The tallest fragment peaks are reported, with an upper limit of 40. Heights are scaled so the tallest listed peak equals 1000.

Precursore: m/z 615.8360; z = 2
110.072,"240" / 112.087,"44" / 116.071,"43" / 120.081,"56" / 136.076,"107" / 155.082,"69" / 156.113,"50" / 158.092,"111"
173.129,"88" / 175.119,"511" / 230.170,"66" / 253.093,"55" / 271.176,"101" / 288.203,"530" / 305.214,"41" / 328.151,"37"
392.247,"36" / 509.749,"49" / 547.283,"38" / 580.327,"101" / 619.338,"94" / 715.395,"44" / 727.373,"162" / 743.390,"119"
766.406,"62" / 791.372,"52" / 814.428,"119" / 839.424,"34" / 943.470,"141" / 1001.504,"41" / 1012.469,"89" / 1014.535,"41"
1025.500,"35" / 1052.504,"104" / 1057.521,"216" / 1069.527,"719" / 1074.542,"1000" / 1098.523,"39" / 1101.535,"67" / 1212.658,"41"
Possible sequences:
1. (+304.21)-STSYAELR	0.99
Elemental formula: C47[13C]7H88N12[15N]2O18; Intensity explained: 36%; Bonds covered: 6 of 7; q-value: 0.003; Protein's organism: Homo sapiens
Annotated peaks:
| m/z | ion |
|---|---|
| 112.087 | imm R-NH3 |
| 136.076 | imm Y |
| 158.092 | y1-NH3 |
| 175.119 | y1 |
| 271.176 | y2-NH3 |
| 288.203 | y2 |
| 305.214 | whole tag |
| 392.247 | b1 |
| 580.327 | b3 |
| 715.395 | a4 |
| 743.390 | b4 |
| 814.428 | b5 |
| 839.424 | y7 |
| 943.470 | b6 |

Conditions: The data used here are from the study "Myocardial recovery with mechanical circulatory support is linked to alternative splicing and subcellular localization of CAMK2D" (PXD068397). The sample originates from Homo sapiens. The enzyme used for digestion was trypsin. Measurements were performed with Q Exactive HF-X as the instrument. Peaks come from MaxQuant's processed lists, in which most multiply charged fragments are given as 1+.